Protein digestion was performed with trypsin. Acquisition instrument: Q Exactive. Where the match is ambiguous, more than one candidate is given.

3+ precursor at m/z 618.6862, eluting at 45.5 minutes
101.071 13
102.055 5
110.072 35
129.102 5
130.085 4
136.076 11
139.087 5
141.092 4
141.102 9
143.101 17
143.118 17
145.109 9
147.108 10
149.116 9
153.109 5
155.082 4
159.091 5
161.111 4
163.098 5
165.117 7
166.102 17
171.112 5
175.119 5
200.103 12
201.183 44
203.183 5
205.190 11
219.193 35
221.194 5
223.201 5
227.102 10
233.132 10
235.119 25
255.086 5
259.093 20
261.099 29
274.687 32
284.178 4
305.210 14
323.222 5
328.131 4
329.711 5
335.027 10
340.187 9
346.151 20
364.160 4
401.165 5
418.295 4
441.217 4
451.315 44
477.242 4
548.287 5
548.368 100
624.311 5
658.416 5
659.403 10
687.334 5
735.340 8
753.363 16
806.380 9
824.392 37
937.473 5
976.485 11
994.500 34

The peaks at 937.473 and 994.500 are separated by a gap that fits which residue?
Delta = 57.027; match: glycine (G) (residue mass 57.021).

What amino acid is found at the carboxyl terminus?
K, that is, lysine.

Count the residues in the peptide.
It has 14 residues.

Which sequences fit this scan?
HPELFEALGIAQPK[iTRAQ8plex]
Estimated probability: 0.99
Runners-up: none in contention

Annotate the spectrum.
451.32 is y1 +K[iTRAQ8plex]; 548.37 is y2 +P; 274.69 is y2++; 235.12 is b2 +HP; 364.16 is b3 +E; 477.24 is b4 +L; 624.31 is b5 +F; 753.36 is b6 +E; 824.39 is b7 +A; 937.47 is b8 +L; 994.50 is b9 +G; 658.42 is y3-H2O; 659.40 is y3-NH3; 346.15 is b3-H2O; 735.34 is b6-H2O; 806.38 is b7-H2O; 976.49 is b9-H2O; 143.12 is internal-LG-CO; 171.11 is internal-LG; 200.10 is internal-AQ; 227.10 is internal-PE; 340.19 is internal-PEL; 687.33 is internal-PELFEA; 101.07 is Imm-Q; 102.06 is Imm-E; 110.07 is Imm-H; 305.21 is intact tag